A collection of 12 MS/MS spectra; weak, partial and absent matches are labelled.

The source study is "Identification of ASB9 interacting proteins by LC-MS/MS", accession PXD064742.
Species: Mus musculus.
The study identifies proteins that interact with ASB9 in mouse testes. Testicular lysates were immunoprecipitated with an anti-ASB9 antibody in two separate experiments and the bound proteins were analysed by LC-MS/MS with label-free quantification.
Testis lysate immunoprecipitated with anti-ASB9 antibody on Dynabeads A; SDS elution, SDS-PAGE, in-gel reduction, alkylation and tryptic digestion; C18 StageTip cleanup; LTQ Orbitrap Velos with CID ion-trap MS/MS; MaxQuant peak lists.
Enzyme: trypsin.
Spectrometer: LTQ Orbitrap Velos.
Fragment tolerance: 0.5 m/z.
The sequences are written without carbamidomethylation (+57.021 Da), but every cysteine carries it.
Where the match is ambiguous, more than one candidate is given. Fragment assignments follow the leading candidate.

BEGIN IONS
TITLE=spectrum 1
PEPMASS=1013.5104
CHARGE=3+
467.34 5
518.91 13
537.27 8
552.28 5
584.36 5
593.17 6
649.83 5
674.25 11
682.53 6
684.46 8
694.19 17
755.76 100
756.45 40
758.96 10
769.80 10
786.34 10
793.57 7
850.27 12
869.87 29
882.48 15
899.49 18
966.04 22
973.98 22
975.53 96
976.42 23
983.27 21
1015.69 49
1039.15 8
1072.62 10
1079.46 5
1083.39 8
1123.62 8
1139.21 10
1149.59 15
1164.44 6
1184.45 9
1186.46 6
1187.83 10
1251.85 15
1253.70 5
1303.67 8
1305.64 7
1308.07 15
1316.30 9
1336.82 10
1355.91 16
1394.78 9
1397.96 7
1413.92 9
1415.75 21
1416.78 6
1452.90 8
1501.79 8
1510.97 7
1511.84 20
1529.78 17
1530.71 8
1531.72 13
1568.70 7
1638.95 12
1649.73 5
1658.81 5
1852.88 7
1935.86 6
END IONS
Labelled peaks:
| m/z | ion |
|---|---|
| 975.53 | y8 |
| 1072.62 | y9 |
| 755.76 | y14(2+) |
| 1638.95 | y15 |
| 1413.92 | y25(2+) |
| 552.28 | b9(2+) |
| 1303.67 | b11 |
| 1529.78 | b13 |
| 1852.88 | b16 |
| 1308.07 | b24(2+) |
| 1394.78 | y13-18 |
| 756.45 | b13-18(2+) |
| 976.42 | y8 isotope |
| 1530.71 | b13 isotope |
Best candidate: DPVRDFPFELSPEPPEGGPPGPWILHR 0.90

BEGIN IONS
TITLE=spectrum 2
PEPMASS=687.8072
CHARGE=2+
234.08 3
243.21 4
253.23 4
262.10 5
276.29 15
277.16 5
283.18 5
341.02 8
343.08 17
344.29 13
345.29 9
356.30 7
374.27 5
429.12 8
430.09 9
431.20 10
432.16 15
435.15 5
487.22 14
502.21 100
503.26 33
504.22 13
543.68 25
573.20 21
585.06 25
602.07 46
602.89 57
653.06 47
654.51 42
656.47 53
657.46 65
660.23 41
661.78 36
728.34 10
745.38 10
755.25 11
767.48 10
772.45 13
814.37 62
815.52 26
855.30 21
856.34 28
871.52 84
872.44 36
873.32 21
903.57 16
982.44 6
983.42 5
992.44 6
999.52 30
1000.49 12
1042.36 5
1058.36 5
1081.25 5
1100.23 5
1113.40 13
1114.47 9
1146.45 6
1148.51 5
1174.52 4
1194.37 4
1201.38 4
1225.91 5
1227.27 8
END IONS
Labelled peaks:
| m/z | ion |
|---|---|
| 276.29 | y2 |
| 502.21 | y4 |
| 573.20 | y5 |
| 814.37 | y8 |
| 871.52 | y9 |
| 999.52 | y10 |
| 1113.40 | y11 |
| 262.10 | b2 |
| 745.38 | b7 |
| 982.44 | y10-17 |
| 487.22 | b4-17 |
| 728.34 | b7-17 |
| 855.30 | b9-18 |
| 856.34 | b9-17 |
| 1081.25 | b11-18 |
| 234.08 | a2 |
| 503.26 | y4 isotope |
| 815.52 | y8 isotope |
| 872.44 | y9 isotope |
| 1000.49 | y10 isotope |
| 1114.47 | y11 isotope |
Best candidate: CTNQGPSGAPETR 0.99

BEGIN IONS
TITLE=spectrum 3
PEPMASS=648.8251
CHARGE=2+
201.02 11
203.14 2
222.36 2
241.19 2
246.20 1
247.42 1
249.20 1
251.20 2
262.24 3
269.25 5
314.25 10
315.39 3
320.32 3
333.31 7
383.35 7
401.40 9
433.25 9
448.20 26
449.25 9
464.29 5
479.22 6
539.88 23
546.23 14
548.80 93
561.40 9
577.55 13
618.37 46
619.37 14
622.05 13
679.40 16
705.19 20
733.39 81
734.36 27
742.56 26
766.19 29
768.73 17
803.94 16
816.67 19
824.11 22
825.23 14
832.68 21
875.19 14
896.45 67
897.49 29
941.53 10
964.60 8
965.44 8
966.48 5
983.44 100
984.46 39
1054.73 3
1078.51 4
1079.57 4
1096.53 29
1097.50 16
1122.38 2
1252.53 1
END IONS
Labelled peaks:
| m/z | ion |
|---|---|
| 262.24 | y2 |
| 464.29 | y4 |
| 896.45 | y8 |
| 983.44 | y9 |
| 314.25 | b3 |
| 401.40 | b4 |
| 965.44 | y9-18 |
| 383.35 | b4-18 |
| 897.49 | y8 isotope |
| 984.46 | y9 isotope |
Best candidate: IISSFTPSSDSR 0.60 / ISISFTPSSDSR 0.35
The peaks leave doubt about the order of one residue pair.

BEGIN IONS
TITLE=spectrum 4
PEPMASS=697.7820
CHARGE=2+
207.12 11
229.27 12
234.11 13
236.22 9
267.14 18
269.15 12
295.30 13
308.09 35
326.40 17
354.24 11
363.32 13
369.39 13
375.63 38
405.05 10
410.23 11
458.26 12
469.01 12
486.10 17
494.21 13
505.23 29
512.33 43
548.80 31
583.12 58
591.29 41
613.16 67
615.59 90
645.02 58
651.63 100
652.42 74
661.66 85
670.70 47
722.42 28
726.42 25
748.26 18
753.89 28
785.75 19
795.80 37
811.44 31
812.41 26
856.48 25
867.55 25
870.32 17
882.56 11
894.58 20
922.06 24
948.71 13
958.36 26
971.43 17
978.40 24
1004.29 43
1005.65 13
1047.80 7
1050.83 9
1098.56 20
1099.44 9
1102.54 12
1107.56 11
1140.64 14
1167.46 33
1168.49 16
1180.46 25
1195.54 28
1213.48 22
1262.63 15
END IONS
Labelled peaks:
| m/z | ion |
|---|---|
| 1167.46 | y9 |
| 375.63 | b3 |
| 651.63 | b5 |
| 1098.56 | b9 |
| 726.42 | y6-18 |
| 856.48 | y7-17 |
| 1099.44 | b9 isotope |
| 1168.49 | y9 isotope |
Best candidate: NIFFENSMDDY 0.95

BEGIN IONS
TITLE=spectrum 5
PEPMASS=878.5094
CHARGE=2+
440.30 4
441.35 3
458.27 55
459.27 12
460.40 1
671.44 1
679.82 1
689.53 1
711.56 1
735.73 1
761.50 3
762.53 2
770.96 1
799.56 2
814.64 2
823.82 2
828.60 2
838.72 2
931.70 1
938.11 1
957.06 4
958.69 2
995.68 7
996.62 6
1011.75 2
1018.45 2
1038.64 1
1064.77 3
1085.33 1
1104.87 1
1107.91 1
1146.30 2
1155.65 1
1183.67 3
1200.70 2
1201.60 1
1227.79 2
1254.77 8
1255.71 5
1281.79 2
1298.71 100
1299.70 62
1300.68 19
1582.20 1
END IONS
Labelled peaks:
| m/z | ion |
|---|---|
| 458.27 | y4 |
| 995.68 | y9 |
| 761.50 | b6 |
| 1183.67 | b10 |
| 1298.71 | b11 |
| 440.30 | y4-18 |
| 459.27 | y4 isotope |
| 762.53 | b6 isotope |
| 996.62 | y9 isotope |
| 1299.70 | b11 isotope |
Best candidate: TVLQYRPVLIDPVSR 0.90

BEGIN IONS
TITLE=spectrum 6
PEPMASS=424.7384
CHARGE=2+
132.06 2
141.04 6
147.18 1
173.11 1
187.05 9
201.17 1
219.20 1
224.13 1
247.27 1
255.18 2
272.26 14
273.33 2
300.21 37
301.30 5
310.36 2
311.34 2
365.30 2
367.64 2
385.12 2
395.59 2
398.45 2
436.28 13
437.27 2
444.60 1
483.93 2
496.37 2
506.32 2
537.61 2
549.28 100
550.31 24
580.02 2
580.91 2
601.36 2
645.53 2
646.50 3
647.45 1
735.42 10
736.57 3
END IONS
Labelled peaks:
| m/z | ion |
|---|---|
| 436.28 | y4 |
| 549.28 | y5 |
| 735.42 | y6 |
| 300.21 | b2 |
| 272.26 | a2 |
| 437.27 | y4 isotope |
| 550.31 | y5 isotope |
| 736.57 | y6 isotope |
Best candidate: LWIASMK 0.98

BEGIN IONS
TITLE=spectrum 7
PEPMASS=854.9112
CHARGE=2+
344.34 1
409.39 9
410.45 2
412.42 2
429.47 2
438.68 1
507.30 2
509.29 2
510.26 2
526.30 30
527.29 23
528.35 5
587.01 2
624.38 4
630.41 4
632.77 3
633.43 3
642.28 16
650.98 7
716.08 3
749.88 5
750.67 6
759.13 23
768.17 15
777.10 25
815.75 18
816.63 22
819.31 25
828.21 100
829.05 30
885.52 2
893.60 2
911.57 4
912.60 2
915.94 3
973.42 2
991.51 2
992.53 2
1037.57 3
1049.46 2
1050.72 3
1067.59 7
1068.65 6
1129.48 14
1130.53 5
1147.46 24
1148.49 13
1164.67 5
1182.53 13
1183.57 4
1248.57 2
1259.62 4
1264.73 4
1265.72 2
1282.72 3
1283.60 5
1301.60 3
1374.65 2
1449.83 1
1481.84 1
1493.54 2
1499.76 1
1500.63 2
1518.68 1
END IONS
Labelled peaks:
| m/z | ion |
|---|---|
| 409.39 | y3 |
| 1067.59 | y8 |
| 1182.53 | y9 |
| 777.10 | y13(2+) |
| 412.42 | b4 |
| 527.29 | b5 |
| 642.28 | b6 |
| 1049.46 | y8-18 |
| 509.29 | b5-18 |
| 510.26 | b5-17 |
| 624.38 | b6-18 |
| 1282.72 | b11-18 |
| 1283.60 | b11-17 |
| 768.17 | b13(2+) or y13-18(2+) |
| 410.45 | y3 isotope |
| 528.35 | b5 isotope |
| 1068.65 | y8 isotope |
| 1183.57 | y9 isotope |
Best candidate: RAALDDRYHSDFSR 0.99

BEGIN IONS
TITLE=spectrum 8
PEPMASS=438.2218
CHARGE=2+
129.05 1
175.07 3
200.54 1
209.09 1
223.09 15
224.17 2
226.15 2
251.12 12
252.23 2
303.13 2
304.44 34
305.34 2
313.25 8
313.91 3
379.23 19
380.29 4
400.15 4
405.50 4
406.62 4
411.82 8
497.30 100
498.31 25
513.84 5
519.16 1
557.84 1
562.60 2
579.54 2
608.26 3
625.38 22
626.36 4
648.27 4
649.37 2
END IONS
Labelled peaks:
| m/z | ion |
|---|---|
| 175.07 | y1 |
| 400.15 | y3 |
| 497.30 | y4 |
| 625.38 | y5 |
| 313.25 | y5(2+) |
| 251.12 | b2 |
| 379.23 | b3 |
| 608.26 | y5-17 |
| 223.09 | a2 |
| 380.29 | b3 isotope |
| 498.31 | y4 isotope |
| 626.36 | y5 isotope |
Best candidate: SYQPPQR 0.99

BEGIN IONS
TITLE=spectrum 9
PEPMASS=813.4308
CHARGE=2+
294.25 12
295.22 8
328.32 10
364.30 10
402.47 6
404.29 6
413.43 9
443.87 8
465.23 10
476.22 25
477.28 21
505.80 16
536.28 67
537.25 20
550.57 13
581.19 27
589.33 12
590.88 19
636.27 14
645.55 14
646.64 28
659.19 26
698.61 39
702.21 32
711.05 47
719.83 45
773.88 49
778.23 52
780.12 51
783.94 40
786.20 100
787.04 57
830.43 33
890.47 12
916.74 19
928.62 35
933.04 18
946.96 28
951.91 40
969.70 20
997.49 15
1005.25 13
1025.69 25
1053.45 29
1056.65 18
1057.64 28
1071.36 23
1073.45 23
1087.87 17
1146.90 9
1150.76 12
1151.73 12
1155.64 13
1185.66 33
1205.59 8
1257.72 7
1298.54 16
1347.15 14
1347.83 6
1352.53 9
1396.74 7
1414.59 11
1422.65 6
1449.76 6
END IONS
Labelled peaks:
| m/z | ion |
|---|---|
| 476.22 | y3 |
| 589.33 | y4 |
| 928.62 | y7 |
| 1056.65 | y8 |
| 1185.66 | y9 |
| 1298.54 | y10 |
| 328.32 | b3 |
| 698.61 | b6 |
| 1150.76 | b10 |
| 890.47 | b8-18 |
| 413.43 | a4 |
Best candidate: DLVLEQIPEIWDR 0.90

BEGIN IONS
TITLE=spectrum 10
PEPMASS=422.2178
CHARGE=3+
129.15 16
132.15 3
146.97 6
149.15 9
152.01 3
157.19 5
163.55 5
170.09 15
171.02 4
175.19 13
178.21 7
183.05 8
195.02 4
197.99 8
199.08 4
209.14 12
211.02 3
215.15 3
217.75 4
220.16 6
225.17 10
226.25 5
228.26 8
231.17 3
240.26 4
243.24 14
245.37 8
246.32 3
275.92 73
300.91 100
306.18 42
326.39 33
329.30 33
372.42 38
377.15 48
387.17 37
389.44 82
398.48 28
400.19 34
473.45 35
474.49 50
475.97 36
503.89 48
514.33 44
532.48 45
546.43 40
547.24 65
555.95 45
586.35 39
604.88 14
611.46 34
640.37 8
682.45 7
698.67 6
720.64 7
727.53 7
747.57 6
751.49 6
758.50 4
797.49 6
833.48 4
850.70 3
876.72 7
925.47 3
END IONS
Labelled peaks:
| m/z | ion |
|---|---|
| 175.19 | y1 |
| 209.14 | y3(2+) |
| 514.33 | y4 |
| 611.46 | y5 |
| 306.18 | y5(2+) |
| 682.45 | y6 |
| 129.15 | b2(2+) |
| 372.42 | b3 |
| 751.49 | b7 |
| 157.19 | y1-18 |
| 240.26 | b2-17 |
Best candidate: KQDPNAPPQNR 0.99

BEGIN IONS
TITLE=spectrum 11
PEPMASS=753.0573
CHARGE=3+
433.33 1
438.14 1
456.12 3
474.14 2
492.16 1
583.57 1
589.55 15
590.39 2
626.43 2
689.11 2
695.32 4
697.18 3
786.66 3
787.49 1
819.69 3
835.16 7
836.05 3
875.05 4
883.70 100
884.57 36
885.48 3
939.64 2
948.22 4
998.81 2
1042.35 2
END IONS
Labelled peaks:
| m/z | ion |
|---|---|
| 786.66 | y14(2+) |
| 835.16 | y15(2+) |
| 883.70 | y16(2+) |
| 589.55 | y16(3+) |
| 948.22 | y17(2+) |
| 695.32 | y19(3+) |
| 474.14 | b5-18 |
Best candidate: SSSTEPPPPVRQEPAPKPNNK 0.90

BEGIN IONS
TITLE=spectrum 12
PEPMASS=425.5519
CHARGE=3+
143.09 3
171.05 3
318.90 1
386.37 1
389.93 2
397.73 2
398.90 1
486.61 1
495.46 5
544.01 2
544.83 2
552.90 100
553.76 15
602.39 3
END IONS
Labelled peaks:
| m/z | ion |
|---|---|
| 495.46 | y9(2+) |
| 552.90 | y10(2+) |
| 602.39 | y11(2+) |
| 171.05 | b2 |
| 544.01 | y10-18(2+) |
| 143.09 | a2 |
Best candidate: AVDEGKVNM(ox)APK 0.90